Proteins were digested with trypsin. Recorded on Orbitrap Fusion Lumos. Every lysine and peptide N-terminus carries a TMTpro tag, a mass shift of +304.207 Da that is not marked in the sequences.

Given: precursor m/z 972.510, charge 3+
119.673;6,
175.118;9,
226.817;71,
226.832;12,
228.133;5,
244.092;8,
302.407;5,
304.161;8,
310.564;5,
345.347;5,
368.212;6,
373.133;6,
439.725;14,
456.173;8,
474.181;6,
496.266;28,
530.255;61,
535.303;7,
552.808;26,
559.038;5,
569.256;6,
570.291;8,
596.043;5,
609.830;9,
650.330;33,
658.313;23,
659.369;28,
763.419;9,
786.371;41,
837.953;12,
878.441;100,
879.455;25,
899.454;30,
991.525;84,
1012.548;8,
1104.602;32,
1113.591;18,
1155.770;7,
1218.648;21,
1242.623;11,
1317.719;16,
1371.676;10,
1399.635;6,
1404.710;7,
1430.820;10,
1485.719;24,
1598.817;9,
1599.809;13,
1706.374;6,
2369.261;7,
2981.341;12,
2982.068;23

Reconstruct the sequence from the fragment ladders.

The uncharged mass of the precursor at m/z 972.510 (3+) is 2914.508 Da.

With water plus a proton (19.018) as the starting point, the y ladder from the C-terminus reads:
y1 175.118: +156.100 = R
y2 304.161: +129.043 = E
y4 530.255: +226.094 = a gap that may be E + P (this step gives no order)
y5 658.313: +128.058 = Q
y6 786.371: +128.058 = Q
y7 899.454: +113.083 = L/I
y8 1012.548: +113.094 = L/I
y9 1113.591: +101.043 = T
y10 1242.623: +129.032 = E
y11 1371.676: +129.053 = E
y12 1485.719: +114.043 = N
y13 1598.817: +113.098 = L/I
Gap between the last y ion and the whole peptide (MH+): 1316.70 = a gap (residues unknown)

Beginning at a proton (1.007), read the b ions from the N-terminus:
b2 535.303: +534.296 = a gap that may be E + T, after taking off the terminal +304.21 (this step gives no order)
b3 650.330: +115.027 = D
b4 763.419: +113.089 = L/I
b5 878.441: +115.022 = D
b6 991.525: +113.084 = L/I
b7 1104.602: +113.077 = L/I
b8 1218.648: +114.046 = N
b9 1317.719: +99.071 = V
b10 1430.820: +113.101 = L/I

So far the sequence reads (534.296 Da)DLDLLNVLNEETLLQQ(226.094 Da)ER, with masses in place of the unread parts. Any L could be I.

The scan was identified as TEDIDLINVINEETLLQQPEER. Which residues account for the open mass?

(+304.21)-TE accounts for the 534.296 gap (calc. 534.297).
PE accounts for the 226.094 gap (calc. 226.095).
The peptide's calculated mass is 2914.510 Da.

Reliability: high, 99%
Labelled peaks: 175.118 y1; 228.133 internal IN; 244.092 internal NE; 304.161 y2; 373.133 internal NEE; 474.181 internal NEET; 530.255 y4; 535.303 b2; 650.330 b3; 658.313 y5; 763.419 b4; 786.371 y6; 878.441 b5; 899.454 y7; 991.525 b6; 1012.548 y8; 1104.602 b7; 1113.591 y9; 1218.648 b8; 1242.623 y10; 1317.719 b9; 1371.676 y11; 1430.820 b10; 1485.719 y12; 1598.817 y13; 1599.809 y13 13C; 2369.261 b18-NH3